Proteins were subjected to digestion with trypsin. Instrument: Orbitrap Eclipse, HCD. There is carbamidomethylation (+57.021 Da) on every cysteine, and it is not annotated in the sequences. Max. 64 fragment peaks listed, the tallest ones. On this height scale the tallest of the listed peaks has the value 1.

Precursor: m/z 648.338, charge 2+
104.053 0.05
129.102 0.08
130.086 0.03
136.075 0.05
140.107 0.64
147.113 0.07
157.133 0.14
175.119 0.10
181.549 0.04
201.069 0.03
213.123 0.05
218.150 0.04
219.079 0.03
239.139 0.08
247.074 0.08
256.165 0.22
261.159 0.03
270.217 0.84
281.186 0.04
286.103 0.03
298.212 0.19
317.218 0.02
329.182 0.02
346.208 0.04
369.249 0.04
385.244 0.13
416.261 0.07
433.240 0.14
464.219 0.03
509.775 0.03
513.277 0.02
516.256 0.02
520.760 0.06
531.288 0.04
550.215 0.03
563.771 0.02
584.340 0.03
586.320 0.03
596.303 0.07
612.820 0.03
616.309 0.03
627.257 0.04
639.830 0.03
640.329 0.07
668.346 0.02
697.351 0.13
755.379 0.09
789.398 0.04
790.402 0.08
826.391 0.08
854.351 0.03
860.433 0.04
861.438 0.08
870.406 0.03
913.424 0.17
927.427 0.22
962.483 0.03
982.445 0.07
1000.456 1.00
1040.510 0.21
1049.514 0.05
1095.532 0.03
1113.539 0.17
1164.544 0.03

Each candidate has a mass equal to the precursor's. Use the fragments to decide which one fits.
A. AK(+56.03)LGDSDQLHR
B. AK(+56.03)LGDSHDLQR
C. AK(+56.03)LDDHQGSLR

It's B: AK(+56.03)LGDSHDLQR. Matched ions (b and y): 11 for A, 13 for B and 8 for C.

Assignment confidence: 90%
Matched peaks:
b2: 256.165
y8: 927.427
y9: 1040.510
y1: 175.119
y6: 755.379
b2-NH3: 239.139
y3: 416.261
y9²⁺: 520.760
b3: 369.249
y4: 531.288
y7: 870.406
y10²⁺: 612.820
y8²⁺: 464.219
p-NH3²⁺: 639.830
y4-H2O: 513.277
y5: 668.346